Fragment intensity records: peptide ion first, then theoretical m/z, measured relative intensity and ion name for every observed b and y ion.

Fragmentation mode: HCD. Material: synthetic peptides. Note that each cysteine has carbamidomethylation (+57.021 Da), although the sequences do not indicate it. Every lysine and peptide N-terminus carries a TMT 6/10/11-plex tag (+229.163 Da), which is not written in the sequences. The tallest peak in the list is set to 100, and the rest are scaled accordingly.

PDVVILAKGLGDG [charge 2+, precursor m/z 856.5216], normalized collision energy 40
327.223 1 b1
442.250 100 b2
541.318 44 b3
640.387 56 b4
647.929 10 b8^2+
676.439 12 b9^2+
732.981 5 b10^2+
753.471 38 b5
761.492 2 b11^2+
775.451 11 y6
819.006 9 b12^2+
846.488 11 y7
866.555 17 b6
937.592 10 b7
959.572 15 y8
1072.656 9 y9
1171.725 4 y10
1270.793 4 y11

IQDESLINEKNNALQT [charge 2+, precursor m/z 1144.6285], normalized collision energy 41
120.066 1 y1
343.254 63 b1
471.313 28 b2
586.340 100 b3
687.383 14 y10^2+
715.382 44 b4
802.414 46 b5
814.967 7 b10^2+
871.988 12 b11^2+
915.498 44 b6
929.010 27 b12^2+
964.528 9 b13^2+
1017.589 5 y7
1028.583 20 b7
1142.625 12 b8
1271.668 9 b9

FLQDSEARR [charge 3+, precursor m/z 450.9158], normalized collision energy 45
166.114 2 y2^2+
175.119 91 y1
201.632 32 y3^2+
266.154 3 y4^2+
309.670 24 y5^2+
331.220 2 y2
367.183 1 y6^2+
377.239 100 b1
402.257 5 y3
431.212 2 y7^2+
487.754 2 y8^2+
490.323 32 b2
531.300 1 y4
618.381 7 b3
733.408 12 b4
820.440 2 b5
861.417 1 y7

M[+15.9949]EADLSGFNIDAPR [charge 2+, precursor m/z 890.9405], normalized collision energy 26
175.119 7 y1
272.172 11 y2
343.209 100 y3
377.206 7 b1
458.236 5 y4
506.248 7 b2
571.320 2 y5
577.285 5 b3
685.363 4 y6
692.312 25 b4
805.396 7 b5
832.431 2 y7
889.453 7 y8
892.428 5 b6
949.450 4 b7
976.485 11 y9
1089.569 33 y10
1096.518 4 b8
1204.596 7 y11
1210.561 4 b9
1275.633 9 y12
1323.645 4 b10
1404.675 11 y13
1438.672 33 b11
1509.709 5 b12